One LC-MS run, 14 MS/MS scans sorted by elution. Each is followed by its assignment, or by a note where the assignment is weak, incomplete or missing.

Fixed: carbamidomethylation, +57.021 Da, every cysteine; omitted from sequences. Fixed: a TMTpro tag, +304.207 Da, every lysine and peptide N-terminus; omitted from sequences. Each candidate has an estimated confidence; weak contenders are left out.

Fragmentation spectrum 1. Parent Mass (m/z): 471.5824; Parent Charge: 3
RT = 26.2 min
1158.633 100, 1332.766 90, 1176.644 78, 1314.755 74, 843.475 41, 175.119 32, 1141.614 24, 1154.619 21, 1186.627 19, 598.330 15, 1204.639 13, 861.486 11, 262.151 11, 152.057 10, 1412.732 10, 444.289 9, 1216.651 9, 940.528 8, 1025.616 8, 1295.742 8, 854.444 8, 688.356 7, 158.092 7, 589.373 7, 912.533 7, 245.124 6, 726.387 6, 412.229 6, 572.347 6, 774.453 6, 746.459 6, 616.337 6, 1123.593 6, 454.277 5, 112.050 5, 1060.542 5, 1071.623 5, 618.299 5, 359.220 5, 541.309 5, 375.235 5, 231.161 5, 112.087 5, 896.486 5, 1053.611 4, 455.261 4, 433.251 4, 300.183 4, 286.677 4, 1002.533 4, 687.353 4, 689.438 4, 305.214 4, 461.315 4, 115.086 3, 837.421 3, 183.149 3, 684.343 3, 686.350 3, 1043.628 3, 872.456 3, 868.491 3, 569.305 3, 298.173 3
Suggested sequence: RQQGS[+79.9663]PLSR
P(correct): 0.99
Modified residues: phosphorylation on S5 | Monoisotopic mass: 1411.7258 Da | Species: Mus musculus
Identified fragments: 112.087: imm R-NH3 | 158.092: y1-NH3 | 175.119: y1 | 231.161: b1++ | 245.124: y2-NH3 | 262.151: y2 | 286.677: b2-NH3++ | 298.173: internal-PLS | 305.214: whole tag | 359.220: b3++ | 375.235: y3 | 454.277: y4-H2O | 455.261: y4-NH3 | 461.315: b1 | 541.309: y5-H3PO4 | 572.347: b2-NH3 | 589.373: b2 | 598.330: y6-H3PO4 | 689.438: a3 | 726.387: y7-H3PO4 | 746.459: a4 | 774.453: b4 | 843.475: b5-H3PO4 | 854.444: y8-H3PO4 | 940.528: b6-H3PO4 | 1053.611: b7-H3PO4 | 1412.732: p

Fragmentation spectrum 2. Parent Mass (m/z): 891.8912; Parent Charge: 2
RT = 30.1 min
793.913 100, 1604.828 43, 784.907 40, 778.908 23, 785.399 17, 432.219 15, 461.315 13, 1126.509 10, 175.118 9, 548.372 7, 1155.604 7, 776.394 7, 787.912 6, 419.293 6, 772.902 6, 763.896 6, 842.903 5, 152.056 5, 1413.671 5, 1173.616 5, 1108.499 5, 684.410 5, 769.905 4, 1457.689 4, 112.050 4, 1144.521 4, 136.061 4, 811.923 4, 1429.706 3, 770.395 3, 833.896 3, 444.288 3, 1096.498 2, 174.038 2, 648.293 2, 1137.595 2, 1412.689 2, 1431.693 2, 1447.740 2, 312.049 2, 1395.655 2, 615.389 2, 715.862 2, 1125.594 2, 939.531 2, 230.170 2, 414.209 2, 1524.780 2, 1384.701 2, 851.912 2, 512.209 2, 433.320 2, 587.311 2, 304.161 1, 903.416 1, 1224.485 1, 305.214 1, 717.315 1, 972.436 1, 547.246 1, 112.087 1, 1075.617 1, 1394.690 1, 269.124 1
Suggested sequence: RPGS[+79.9663]VSS[+79.9663]TDQER
P(correct): 0.60
Alternative assignments: RPGS[+79.9663]VS[+79.9663]STDQER (confidence 0.20); RPGS[+79.9663]VSST[+79.9663]DQER (confidence 0.05)
Species: Mus musculus
Identified fragments (first sequence): 112.087: imm R-NH3 | 175.118: y1 | 304.161: y2 | 305.214: whole tag | 414.209: y3-H2O | 432.219: y3 | 433.320: a1 | 461.315: b1 | 547.246: y4 | 615.389: b3 | 648.293: y5 | 684.410: b4-H3PO4 | 717.315: y6-H3PO4 | 842.903: p-H3PO4++ | 903.416: y8-H3PO4 | 1224.485: y11-H3PO4

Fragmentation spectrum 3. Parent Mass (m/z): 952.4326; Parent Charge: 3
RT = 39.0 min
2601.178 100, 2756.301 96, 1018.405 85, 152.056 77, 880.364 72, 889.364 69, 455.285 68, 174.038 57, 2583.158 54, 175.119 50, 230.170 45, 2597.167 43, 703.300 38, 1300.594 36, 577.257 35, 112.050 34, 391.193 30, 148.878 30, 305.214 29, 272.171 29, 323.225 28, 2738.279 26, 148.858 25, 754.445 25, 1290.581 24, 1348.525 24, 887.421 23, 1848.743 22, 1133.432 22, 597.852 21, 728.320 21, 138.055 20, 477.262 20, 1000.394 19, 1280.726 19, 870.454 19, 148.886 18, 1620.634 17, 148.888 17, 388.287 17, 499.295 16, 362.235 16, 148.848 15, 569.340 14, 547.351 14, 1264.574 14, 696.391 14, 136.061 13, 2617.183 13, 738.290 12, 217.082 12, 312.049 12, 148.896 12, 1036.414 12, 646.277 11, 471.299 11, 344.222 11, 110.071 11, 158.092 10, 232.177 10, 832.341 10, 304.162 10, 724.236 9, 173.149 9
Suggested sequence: KGDVEGSQSQDEGEGS[+79.9663]GESER
P(correct): 0.98
Modified residues: phosphorylation on S16 | Monoisotopic mass: 2854.2751 Da | Species: Mus musculus
Identified fragments: 158.092: y1-NH3 | 175.119: y1 | 304.162: y2 | 305.214: whole tag | 391.193: y3 | 455.285: b3++ | 569.340: b5++ | 577.257: y5 | 597.852: b6++ | 646.277: y6-H3PO4 | 696.391: b8-H2O++ | 703.300: y7-H3PO4 | 832.341: y8-H3PO4 | 870.454: b11++ | 889.364: y9-H3PO4 | 1018.405: y10-H3PO4 | 1133.432: y11-H3PO4 | 1348.525: y13-H3PO4 | 1620.634: y16-H3PO4 | 1848.743: y18-H3PO4

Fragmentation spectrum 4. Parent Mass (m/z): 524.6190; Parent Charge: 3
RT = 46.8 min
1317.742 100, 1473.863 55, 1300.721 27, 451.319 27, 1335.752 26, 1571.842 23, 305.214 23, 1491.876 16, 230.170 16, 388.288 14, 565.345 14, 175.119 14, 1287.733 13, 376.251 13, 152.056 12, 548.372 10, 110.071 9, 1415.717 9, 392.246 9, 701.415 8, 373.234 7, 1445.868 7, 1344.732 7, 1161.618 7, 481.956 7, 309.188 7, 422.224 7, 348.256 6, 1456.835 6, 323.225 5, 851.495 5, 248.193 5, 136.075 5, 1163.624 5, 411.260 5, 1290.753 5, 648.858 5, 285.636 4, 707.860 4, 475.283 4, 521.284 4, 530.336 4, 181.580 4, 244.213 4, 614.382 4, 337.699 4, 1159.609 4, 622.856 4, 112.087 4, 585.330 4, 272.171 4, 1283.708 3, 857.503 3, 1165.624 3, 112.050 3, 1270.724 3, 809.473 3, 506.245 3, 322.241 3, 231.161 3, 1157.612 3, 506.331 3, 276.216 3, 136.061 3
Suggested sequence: RS[+79.9663]SGVSYK
P(correct): 0.55
Alternative assignments: RSS[+79.9663]GVSYK (confidence 0.30)
Species: Mus musculus
Identified fragments (first sequence): 112.087: imm R-NH3 | 136.075: imm Y | 231.161: b1++ | 305.214: whole tag | 309.188: b3-H3PO4++ | 337.699: b4-H3PO4++ | 451.319: y1 | 530.336: b2-H3PO4 | 614.382: y2 | 701.415: y3 | 857.503: y5 | 1571.842: p

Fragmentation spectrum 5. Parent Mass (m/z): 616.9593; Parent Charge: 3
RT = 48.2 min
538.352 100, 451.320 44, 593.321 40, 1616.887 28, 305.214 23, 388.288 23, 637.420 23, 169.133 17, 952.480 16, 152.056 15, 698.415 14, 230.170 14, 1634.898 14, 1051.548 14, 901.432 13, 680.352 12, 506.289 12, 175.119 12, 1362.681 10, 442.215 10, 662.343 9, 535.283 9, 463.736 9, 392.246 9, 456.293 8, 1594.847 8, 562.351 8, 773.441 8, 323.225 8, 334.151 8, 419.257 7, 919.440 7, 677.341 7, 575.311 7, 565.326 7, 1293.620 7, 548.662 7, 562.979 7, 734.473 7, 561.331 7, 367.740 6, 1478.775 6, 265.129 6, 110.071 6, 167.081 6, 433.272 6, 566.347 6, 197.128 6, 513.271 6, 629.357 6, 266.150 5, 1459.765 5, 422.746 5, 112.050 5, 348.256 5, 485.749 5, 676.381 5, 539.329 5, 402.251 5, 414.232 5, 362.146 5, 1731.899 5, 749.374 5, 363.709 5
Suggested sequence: NSSSS[+79.9663]TS[+79.9663]PVSK
P(correct): 0.60
Alternative assignments: NSSSST[+79.9663]S[+79.9663]PVSK (confidence 0.35)
Species: Mus musculus
Identified fragments (first sequence): 305.214: whole tag | 367.740: y4++ | 402.251: y5-H3PO4++ | 419.257: b1 | 451.320: y1 | 506.289: b2 | 538.352: y2 | 565.326: a3 | 575.311: b3-H2O | 593.321: b3 | 637.420: y3 | 662.343: b4-H2O | 680.352: b4 | 734.473: y4 | 749.374: b5-H3PO4

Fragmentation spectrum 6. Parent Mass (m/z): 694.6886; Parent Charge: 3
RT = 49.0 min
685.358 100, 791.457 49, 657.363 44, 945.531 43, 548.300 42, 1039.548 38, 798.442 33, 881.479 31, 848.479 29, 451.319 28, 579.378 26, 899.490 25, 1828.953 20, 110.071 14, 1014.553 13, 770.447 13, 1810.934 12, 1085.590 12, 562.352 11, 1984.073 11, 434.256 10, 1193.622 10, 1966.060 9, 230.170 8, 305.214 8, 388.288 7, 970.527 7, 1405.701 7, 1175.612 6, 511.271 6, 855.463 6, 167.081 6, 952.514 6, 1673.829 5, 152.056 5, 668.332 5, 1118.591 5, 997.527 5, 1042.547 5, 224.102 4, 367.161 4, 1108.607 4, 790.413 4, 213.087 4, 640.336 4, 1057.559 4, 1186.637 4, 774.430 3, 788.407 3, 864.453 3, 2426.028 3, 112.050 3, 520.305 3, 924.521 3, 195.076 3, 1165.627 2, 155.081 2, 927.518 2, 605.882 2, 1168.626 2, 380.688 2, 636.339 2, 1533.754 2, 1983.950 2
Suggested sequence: ENHLTAS[+79.9663]PGPDQK
P(correct): 0.99
Modified residues: phosphorylation on S7 | Monoisotopic mass: 2081.0440 Da | Species: Mus musculus
Identified fragments: 110.071: imm H | 155.081: internal-PG | 213.087: internal-PD | 305.214: whole tag | 367.161: internal-PGPD | 434.256: b1 | 451.319: y1 | 520.305: a2 | 548.300: b2 | 562.352: y2-NH3 | 579.378: y2 | 657.363: a3 | 668.332: b3-NH3 | 685.358: b3 | 770.447: a4 | 774.430: y4-NH3 | 791.457: y4 | 798.442: b4 | 848.479: y5 | 881.479: b5-H2O | 899.490: b5 | 927.518: y6-H2O | 945.531: y6 | 952.514: b6-H2O | 970.527: b6 | 1014.553: y7-H3PO4 | 1039.548: b7-H3PO4 | 1085.590: y8-H3PO4 | 1186.637: y9-H3PO4 | 1193.622: b9-H3PO4 | 1405.701: b11-H3PO4 | 1533.754: b12-H3PO4

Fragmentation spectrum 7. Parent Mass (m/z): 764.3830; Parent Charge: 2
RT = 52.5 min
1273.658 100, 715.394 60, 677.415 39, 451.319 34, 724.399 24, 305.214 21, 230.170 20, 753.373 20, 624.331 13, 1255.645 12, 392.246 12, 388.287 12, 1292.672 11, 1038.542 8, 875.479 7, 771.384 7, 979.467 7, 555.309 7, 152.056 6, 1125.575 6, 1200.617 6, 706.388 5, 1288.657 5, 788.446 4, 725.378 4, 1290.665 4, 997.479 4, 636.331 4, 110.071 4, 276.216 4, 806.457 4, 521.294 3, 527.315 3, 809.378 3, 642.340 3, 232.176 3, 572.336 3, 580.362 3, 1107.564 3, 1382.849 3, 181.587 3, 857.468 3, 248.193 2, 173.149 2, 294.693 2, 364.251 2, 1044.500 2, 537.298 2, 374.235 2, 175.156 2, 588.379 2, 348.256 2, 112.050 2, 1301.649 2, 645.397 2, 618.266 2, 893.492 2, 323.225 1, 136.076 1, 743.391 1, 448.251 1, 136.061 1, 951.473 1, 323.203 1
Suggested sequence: SYS[+79.9663]EPEK
P(correct): 0.99
Modified residues: phosphorylation on S3 | Monoisotopic mass: 1526.7515 Da
Identified fragments: 136.076: imm Y | 305.214: whole tag | 364.251: a1 | 392.246: b1 | 451.319: y1 | 527.315: a2 | 537.298: b2-H2O | 555.309: b2 | 580.362: y2 | 624.331: b3-H3PO4 | 677.415: y3 | 715.394: p-H3PO4++ | 753.373: b4-H3PO4 | 788.446: y4-H2O | 806.457: y4 | 875.479: y5-H3PO4 | 979.467: b6-H3PO4 | 1038.542: y6-H3PO4

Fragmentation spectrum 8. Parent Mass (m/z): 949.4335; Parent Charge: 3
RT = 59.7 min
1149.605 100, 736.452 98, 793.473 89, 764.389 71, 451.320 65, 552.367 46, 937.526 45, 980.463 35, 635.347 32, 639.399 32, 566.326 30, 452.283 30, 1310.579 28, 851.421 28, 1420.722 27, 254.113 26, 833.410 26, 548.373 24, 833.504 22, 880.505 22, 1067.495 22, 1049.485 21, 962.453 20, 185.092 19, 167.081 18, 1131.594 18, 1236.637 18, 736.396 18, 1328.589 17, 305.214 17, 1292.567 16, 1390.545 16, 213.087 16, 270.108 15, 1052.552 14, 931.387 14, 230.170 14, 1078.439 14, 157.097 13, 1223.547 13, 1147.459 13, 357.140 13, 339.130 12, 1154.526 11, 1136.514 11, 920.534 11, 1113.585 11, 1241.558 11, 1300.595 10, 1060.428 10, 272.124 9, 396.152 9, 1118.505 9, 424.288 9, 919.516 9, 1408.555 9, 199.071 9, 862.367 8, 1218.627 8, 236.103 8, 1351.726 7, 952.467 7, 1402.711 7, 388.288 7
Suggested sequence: FNS[+79.9663]ESESSSSPSSPDGSGPSTK
P(correct): 0.99
Modified residues: phosphorylation on S3 | Monoisotopic mass: 2845.2788 Da | Species: Mus musculus
Identified fragments: 157.097: internal-SP-CO | 167.081: internal-SP-H2O | 185.092: internal-SP | 213.087: internal-PD | 254.113: internal-SSP-H2O | 270.108: internal-PDG | 272.124: internal-SSP | 305.214: whole tag | 357.140: internal-SPDG | 424.288: a1 | 451.320: y1 | 452.283: b1 | 552.367: y2 | 566.326: b2 | 635.347: b3-H3PO4 | 639.399: y3 | 736.452: y4 | 764.389: b4-H3PO4 | 793.473: y5 | 851.421: b5-H3PO4 | 862.367: b4 | 880.505: y6 | 919.516: y7-H2O | 931.387: b5-H2O | 937.526: y7 | 980.463: b6-H3PO4 | 1052.552: y8 | 1060.428: b6-H2O | 1067.495: b7-H3PO4 | 1078.439: b6 | 1131.594: y9-H2O | 1147.459: b7-H2O | 1149.605: y9 | 1154.526: b8-H3PO4 | 1218.627: y10-H2O | 1236.637: y10 | 1241.558: b9-H3PO4 | 1328.589: b10-H3PO4 | 1402.711: y12-H2O | 1408.555: b10-H2O | 1420.722: y12

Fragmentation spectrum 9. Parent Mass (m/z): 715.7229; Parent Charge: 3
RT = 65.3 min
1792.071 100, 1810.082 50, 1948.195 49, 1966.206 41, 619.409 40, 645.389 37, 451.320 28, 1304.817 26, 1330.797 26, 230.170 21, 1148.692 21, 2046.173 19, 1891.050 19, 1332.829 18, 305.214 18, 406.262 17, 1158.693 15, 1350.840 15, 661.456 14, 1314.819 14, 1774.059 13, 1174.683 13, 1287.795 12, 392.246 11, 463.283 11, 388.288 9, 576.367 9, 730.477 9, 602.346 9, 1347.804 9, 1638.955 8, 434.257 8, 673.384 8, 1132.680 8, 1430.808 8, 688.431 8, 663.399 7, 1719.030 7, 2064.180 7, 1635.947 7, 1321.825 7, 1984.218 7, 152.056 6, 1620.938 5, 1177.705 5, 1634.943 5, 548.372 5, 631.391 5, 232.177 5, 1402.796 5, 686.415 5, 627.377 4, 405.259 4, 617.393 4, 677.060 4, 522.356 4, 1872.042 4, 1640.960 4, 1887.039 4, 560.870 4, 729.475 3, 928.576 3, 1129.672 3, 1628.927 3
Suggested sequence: SALS[+79.9663]PSKS[+79.9663]PAK
P(correct): 0.98
Modified residues: phosphorylation on S4 and phosphorylation on S8 | Monoisotopic mass: 2144.1465 Da | Species: Mus musculus
Identified fragments: 305.214: whole tag | 392.246: b1 | 451.320: y1 | 463.283: b2 | 522.356: y2 | 548.372: a3 | 560.870: y5-H3PO4++ | 576.367: b3 | 617.393: internal-PSK | 619.409: y3 | 631.391: b7-H3PO4++ | 645.389: b4-H3PO4 | 688.431: y4-H3PO4 | 1304.817: y7-H3PO4 | 1402.796: y7

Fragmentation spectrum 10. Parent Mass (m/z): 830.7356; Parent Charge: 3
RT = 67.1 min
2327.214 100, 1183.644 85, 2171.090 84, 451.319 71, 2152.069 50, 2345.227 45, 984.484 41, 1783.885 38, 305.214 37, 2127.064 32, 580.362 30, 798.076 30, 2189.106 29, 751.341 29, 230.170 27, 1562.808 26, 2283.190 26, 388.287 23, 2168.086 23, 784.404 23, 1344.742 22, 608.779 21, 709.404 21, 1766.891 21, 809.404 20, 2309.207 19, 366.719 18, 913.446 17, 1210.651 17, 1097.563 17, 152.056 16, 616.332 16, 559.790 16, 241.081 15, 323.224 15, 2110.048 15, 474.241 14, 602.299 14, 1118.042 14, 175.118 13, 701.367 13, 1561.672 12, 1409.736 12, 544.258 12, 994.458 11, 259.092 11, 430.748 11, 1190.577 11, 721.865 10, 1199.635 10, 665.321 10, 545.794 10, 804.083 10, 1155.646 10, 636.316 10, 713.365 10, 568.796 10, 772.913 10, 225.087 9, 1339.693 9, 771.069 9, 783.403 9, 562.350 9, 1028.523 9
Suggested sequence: TRTS[+79.9663]QEELLAEM[+15.9949]VQGQNR
P(correct): 0.60
Alternative assignments: T[+79.9663]RTSQEELLAEM[+15.9949]VQGQNR (confidence 0.25); TRT[+79.9663]SQEELLAEM[+15.9949]VQGQNR (confidence 0.15)
Species: Mus musculus
Identified fragments (first sequence): 175.118: y1 | 305.214: whole tag | 366.719: b4-H3PO4++ | 430.748: b5-H3PO4++ | 474.241: y4 | 544.258: b6++ | 559.790: b7-H3PO4++ | 602.299: y5 | 608.779: b7++ | 616.332: b8-H3PO4++ | 665.321: b8++ | 701.367: y6 | 721.865: b9++ | 772.913: b11-H3PO4++ | 784.404: y7-CH4SO | 798.076: p-H3PO4+++ | 809.404: p-CH4SO+++ | 913.446: y8-CH4SO | 984.484: y9-CH4SO | 1097.563: y10-CH4SO | 1210.651: y11-CH4SO | 1339.693: y12-CH4SO | 1344.742: b9-H3PO4

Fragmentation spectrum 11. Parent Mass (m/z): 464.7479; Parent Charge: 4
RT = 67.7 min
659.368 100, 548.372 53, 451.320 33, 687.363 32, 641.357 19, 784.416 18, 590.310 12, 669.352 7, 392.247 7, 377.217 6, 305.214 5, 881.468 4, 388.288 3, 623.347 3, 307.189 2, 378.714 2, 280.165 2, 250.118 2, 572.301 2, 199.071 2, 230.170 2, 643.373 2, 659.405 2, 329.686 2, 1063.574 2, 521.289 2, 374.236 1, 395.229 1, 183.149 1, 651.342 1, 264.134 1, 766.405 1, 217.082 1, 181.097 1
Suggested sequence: SES[+79.9663]PPPLSEPK
P(correct): 0.98
Modified residues: phosphorylation on S3 | Monoisotopic mass: 1854.9625 Da | Species: Mus musculus
Identified fragments: 199.071: internal-SE-H2O | 217.082: internal-SE | 305.214: whole tag | 392.247: b1 | 395.229: internal-PPLS | 451.320: y1 | 521.289: b2 | 548.372: y2 | 590.310: b3-H3PO4 | 659.405: y3-H2O | 687.363: b4-H3PO4 | 784.416: b5-H3PO4 | 881.468: b6-H3PO4

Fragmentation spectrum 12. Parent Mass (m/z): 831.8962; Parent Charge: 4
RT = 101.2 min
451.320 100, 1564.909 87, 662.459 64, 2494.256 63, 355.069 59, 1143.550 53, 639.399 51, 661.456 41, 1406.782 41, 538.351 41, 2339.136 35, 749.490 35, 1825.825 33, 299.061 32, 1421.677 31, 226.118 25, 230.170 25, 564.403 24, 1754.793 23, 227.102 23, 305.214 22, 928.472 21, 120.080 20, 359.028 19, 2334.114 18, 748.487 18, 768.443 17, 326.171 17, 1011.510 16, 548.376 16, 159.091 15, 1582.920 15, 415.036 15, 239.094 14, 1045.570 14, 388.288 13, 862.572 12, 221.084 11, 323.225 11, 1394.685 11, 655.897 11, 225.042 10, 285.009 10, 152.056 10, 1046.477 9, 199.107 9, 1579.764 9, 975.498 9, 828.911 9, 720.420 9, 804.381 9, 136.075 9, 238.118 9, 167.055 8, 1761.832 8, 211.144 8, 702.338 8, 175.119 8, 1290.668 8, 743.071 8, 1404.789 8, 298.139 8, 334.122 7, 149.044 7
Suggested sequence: RDSFIGT[+79.9663]PYWM[+15.9949]APEVVM[+15.9949]CETSK
P(correct): 0.75
Alternative assignments: RDS[+79.9663]FIGTPYWM[+15.9949]APEVVM[+15.9949]CETSK (confidence 0.10)
Species: Mus musculus
Identified fragments (first sequence): 120.080: imm F | 136.075: imm Y | 159.091: imm W | 298.139: internal-APE | 305.214: whole tag | 326.171: internal-PEV | 451.320: y1 | 538.351: y2 | 639.399: y3 | 702.338: b9-H2O++ | 768.443: y4 | 804.381: b10++ | 828.911: b11-H3PO4++ | 928.472: y5 | 1011.510: y6-CH4SO | 1143.550: b7-H2O | 1421.677: b9 | 1754.793: b11 | 1761.832: b12-CH4SO | 1825.825: b12

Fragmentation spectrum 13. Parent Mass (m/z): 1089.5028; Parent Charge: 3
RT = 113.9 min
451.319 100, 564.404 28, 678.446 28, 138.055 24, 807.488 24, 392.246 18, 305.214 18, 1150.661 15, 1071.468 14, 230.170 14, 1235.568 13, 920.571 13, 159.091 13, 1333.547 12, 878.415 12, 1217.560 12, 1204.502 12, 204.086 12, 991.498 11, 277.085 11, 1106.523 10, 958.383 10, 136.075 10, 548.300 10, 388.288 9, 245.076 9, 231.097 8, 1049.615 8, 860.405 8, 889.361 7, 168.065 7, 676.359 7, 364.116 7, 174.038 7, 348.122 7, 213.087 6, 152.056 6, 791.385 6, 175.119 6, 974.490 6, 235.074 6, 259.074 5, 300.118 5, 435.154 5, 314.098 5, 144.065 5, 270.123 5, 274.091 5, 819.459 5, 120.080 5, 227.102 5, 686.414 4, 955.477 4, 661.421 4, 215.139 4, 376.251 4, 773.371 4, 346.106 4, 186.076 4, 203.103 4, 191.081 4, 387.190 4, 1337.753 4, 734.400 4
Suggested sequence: SSS[+79.9663]QDSLDESM[+15.9949]EAYWTELENIK
P(correct): 0.60
Alternative assignments: SS[+79.9663]SQDSLDESM[+15.9949]EAYWTELENIK (confidence 0.35)
Species: Mus musculus
Identified fragments (first sequence): 136.075: imm Y | 159.091: imm W | 203.103: internal-TE-CO | 213.087: internal-TE-H2O | 231.097: internal-TE | 235.074: internal-SM[+15.9949] | 245.076: internal-DE | 259.074: internal-M[+15.9949]E-H2O | 277.085: internal-M[+15.9949]E | 305.214: whole tag | 346.106: internal-ESM[+15.9949]-H2O | 348.122: internal-M[+15.9949]EA | 364.116: internal-ESM[+15.9949] | 392.246: b1 | 435.154: internal-SM[+15.9949]EA | 451.319: y1 | 548.300: b3-H3PO4 | 564.404: y2 | 661.421: y3-NH3 | 676.359: b4-H3PO4 | 678.446: y3 | 791.385: b5-H3PO4 | 807.488: y4 | 878.415: b6-H3PO4 | 889.361: b5 | 920.571: y5 | 958.383: b6-H2O | 991.498: b7-H3PO4 | 1049.615: y6 | 1071.468: b7-H2O | 1106.523: b8-H3PO4 | 1150.661: y7 | 1204.502: b8 | 1235.568: b9-H3PO4 | 1333.547: b9

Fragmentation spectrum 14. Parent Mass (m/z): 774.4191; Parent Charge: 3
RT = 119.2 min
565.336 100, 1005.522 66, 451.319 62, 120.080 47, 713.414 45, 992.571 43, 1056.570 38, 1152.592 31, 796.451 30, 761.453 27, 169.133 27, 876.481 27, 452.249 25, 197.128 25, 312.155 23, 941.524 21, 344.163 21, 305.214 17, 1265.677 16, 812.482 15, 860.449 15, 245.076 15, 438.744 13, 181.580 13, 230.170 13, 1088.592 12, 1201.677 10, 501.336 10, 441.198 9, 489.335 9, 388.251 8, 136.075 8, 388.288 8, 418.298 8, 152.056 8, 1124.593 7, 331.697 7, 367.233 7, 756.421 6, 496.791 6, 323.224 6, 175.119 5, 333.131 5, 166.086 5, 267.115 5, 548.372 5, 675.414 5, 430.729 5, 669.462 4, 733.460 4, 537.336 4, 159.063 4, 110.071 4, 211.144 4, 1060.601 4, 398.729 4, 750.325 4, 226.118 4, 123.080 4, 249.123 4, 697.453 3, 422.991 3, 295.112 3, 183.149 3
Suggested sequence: M[+15.9949]LPVDEFLPVM[+15.9949]FDK
P(correct): 0.99
Modified residues: oxidation on M1 and oxidation on M11 | Monoisotopic mass: 2320.2344 Da | Species: Mus musculus
Identified fragments: 120.080: imm F | 169.133: internal-PV-CO | 183.149: internal-LP-CO | 197.128: internal-PV | 211.144: internal-LP | 245.076: internal-DE | 267.115: internal-M[+15.9949]F-CO | 295.112: internal-M[+15.9949]F | 305.214: whole tag | 312.155: internal-PVD | 344.163: internal-PVM[+15.9949] | 398.729: y4-CH4SO++ | 430.729: y4++ | 441.198: internal-PVDE | 451.319: y1 | 452.249: b1 | 501.336: b2-CH4SO | 537.336: a2 | 565.336: b2 | 697.453: b4-CH4SO | 713.414: y3 | 733.460: a4 | 761.453: b4 | 796.451: y4-CH4SO | 812.482: b5-CH4SO | 860.449: y4 | 876.481: b5 | 941.524: b6-CH4SO | 992.571: y6-CH4SO | 1005.522: b6 | 1056.570: y6 | 1088.592: b7-CH4SO | 1124.593: a7 | 1152.592: b7 | 1201.677: b8-CH4SO | 1265.677: b8

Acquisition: The analysed material came from Mus musculus. Sample details: material: chondrocytes; extract: phosphopeptide enriched (Fe-NTA); fraction: 02. The enzyme used for digestion was trypsin. The measurements were made on Orbitrap Fusion Lumos.